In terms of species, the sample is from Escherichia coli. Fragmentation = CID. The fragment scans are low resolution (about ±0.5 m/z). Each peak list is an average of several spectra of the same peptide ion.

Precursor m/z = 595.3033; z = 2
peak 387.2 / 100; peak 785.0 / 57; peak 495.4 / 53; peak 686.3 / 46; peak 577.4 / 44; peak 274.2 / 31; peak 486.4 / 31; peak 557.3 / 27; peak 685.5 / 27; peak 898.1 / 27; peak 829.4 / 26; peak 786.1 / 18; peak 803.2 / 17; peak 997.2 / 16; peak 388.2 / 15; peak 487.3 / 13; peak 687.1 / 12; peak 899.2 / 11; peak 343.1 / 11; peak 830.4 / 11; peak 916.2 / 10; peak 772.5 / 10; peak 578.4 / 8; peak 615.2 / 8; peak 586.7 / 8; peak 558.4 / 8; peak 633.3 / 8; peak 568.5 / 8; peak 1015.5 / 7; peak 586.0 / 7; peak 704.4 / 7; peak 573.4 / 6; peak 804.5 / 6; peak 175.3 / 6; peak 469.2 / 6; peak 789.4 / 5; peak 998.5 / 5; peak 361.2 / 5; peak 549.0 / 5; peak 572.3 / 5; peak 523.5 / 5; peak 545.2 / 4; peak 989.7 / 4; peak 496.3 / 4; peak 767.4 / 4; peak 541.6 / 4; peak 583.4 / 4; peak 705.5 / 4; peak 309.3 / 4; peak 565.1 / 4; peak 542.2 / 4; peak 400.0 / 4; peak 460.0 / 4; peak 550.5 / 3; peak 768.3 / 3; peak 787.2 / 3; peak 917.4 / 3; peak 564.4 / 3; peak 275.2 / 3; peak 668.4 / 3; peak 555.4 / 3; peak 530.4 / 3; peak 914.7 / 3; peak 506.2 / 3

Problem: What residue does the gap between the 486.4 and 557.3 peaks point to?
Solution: The spacing comes out at 70.9. That corresponds to alanine (A), residue mass 71.0.

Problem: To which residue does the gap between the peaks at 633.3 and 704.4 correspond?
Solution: The two peaks differ by 71.1; this matches alanine (A), residue mass 71.0.

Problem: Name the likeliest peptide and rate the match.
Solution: EAC[Carbamidomethyl]GSQAVIVR
Estimated confidence: very strong, 99%

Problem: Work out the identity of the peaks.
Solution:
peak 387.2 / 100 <y3>; peak 785.0 / 57 <unknown>; peak 495.4 / 53 <y9^2>; peak 686.3 / 46 <b7-H2O>; peak 577.4 / 44 <unknown>; peak 274.2 / 31 <y2>; peak 486.4 / 31 <y4>; peak 557.3 / 27 <y5>; peak 685.5 / 27 <y6>; peak 898.1 / 27 <unknown>; peak 829.4 / 26 <y8>; peak 786.1 / 18 <unknown>; peak 803.2 / 17 <b8>; peak 997.2 / 16 <unknown>; peak 388.2 / 15 <y3+i>; peak 487.3 / 13 <y4+i>; peak 687.1 / 12 <unknown>; peak 899.2 / 11 <unknown>; peak 343.1 / 11 <b3-H2O or y6^2>; peak 830.4 / 11 <y8+i>; peak 916.2 / 10 <b9>; peak 772.5 / 10 <y7>; peak 578.4 / 8 <unknown>; peak 615.2 / 8 <b6-H2O>; peak 586.7 / 8 <unknown>; peak 558.4 / 8 <y5+i>; peak 633.3 / 8 <b6>; peak 568.5 / 8 <unknown>; peak 1015.5 / 7 <b10>; peak 586.0 / 7 <unknown>; peak 704.4 / 7 <b7>; peak 573.4 / 6 <unknown>; peak 804.5 / 6 <unknown>; peak 175.3 / 6 <unknown>; peak 469.2 / 6 <y4-NH3>; peak 789.4 / 5 <unknown>; peak 998.5 / 5 <b10-NH3>; peak 361.2 / 5 <b3>; peak 549.0 / 5 <unknown>; peak 572.3 / 5 <unknown>; peak 523.5 / 5 <unknown>; peak 545.2 / 4 <unknown>; peak 989.7 / 4 <unknown>; peak 496.3 / 4 <unknown>; peak 767.4 / 4 <unknown>; peak 541.6 / 4 <unknown>; peak 583.4 / 4 <unknown>; peak 705.5 / 4 <b7+i>; peak 309.3 / 4 <unknown>; peak 565.1 / 4 <unknown>; peak 542.2 / 4 <unknown>; peak 400.0 / 4 <b4-H2O>; peak 460.0 / 4 <unknown>; peak 550.5 / 3 <unknown>; peak 768.3 / 3 <unknown>; peak 787.2 / 3 <unknown>; peak 917.4 / 3 <unknown>; peak 564.4 / 3 <unknown>; peak 275.2 / 3 <unknown>; peak 668.4 / 3 <y6-NH3>; peak 555.4 / 3 <unknown>; peak 530.4 / 3 <unknown>; peak 914.7 / 3 <unknown>; peak 506.2 / 3 <unknown>

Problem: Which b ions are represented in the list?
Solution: b3, b6, b7, b8, b9 and b10.